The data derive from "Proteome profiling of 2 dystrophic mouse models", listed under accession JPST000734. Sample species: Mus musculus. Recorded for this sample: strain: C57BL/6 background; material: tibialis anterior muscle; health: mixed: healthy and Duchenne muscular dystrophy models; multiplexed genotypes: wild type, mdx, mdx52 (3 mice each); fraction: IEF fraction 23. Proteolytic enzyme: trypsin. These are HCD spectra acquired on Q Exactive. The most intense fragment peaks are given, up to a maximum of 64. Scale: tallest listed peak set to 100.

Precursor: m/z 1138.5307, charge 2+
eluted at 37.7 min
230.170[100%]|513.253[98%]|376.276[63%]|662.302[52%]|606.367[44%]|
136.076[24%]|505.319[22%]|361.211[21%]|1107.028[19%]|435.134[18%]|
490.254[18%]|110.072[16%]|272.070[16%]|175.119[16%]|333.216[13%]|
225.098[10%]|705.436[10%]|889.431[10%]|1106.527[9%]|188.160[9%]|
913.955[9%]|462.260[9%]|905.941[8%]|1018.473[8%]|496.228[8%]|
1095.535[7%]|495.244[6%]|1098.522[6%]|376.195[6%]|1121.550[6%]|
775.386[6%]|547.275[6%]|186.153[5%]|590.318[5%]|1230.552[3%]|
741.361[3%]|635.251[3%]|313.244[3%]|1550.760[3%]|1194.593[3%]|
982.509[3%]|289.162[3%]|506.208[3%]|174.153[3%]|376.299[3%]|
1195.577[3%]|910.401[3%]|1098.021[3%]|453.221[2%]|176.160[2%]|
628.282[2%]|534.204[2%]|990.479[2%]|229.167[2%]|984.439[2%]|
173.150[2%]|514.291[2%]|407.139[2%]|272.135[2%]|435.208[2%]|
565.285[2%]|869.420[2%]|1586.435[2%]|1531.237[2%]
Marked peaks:
175.119  y1
289.162  y2
376.195  y3
513.253  y4
628.282  y5
741.361  y6
869.420  y7
982.509  y8
361.211  b1
490.254  b2
547.275  b3
662.302  b4
775.386  b5
889.431  b6
1018.473  b7
272.135  y2-NH3
495.244  y4-H2O
496.228  y4-NH3
1194.593  y10-CH4SO
1550.760  y13-CH4SO
1230.552  b9-CH4SO
333.216  a1
462.260  a2
990.479  a7
1106.527  precursor-CH4SO++
225.098  int. HS
110.072  imm H
230.170  cleaved tag
1107.028  precursor-CH4SO++ iso1
Interpretation: (tmt)-MEGDLNEM(ox)EIQLN(deam)HSNR
Estimated confidence: almost certain
Competing matches: nothing close
PTMs: a TMT 6/10/11-plex tag on the N-terminus, oxidation on M8 and deamidation on N13
Calculated mass: 2275.0412 Da
Precursor error: +2.5 ppm
Intensity explained: 60%
Observed mass: 2275.047 Da